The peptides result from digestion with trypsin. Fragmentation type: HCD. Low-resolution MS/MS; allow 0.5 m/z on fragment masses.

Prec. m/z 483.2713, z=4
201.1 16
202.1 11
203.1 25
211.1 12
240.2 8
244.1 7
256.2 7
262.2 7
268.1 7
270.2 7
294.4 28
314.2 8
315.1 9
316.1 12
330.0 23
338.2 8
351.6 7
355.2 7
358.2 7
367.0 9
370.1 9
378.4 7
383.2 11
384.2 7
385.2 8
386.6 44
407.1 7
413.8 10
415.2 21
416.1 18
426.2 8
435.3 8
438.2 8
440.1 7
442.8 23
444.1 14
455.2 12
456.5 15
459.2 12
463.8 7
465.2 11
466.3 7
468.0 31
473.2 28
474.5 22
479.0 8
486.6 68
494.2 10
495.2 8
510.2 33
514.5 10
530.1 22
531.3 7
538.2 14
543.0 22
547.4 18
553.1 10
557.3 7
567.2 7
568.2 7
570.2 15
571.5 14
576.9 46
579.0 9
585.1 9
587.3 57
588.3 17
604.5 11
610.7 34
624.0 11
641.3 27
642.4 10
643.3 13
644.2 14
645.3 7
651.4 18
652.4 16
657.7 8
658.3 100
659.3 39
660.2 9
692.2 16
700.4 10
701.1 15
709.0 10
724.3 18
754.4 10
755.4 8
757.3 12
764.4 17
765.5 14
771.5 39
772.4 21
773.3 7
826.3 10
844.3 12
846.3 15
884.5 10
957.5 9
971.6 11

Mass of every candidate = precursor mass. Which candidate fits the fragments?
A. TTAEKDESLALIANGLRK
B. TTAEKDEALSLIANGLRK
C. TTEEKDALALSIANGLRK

B

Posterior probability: 0.99
Explained peaks: 203.1 = b2 | 385.2 = b4-18 | 455.2 = y4-18 | 473.2 = y4 | 486.6 = y9(2+) | 510.2 = y14(3+) | 543.0 = y10(2+) | 570.2 = y5-17 | 576.9 = y16(3+) | 587.3 = y5 | 588.3 = y5 isotope | 610.7 = y17(3+) | 641.3 = y6-17 | 642.4 = y6-17 isotope | 658.3 = y6 | 659.3 = y6 isotope | 700.4 = y13(2+) | 754.4 = y7-17 | 757.3 = b7-18 | 764.4 = y14(2+) | 771.5 = y7 | 772.4 = y7 isotope | 846.3 = b8 | 884.5 = y8 | 971.6 = y9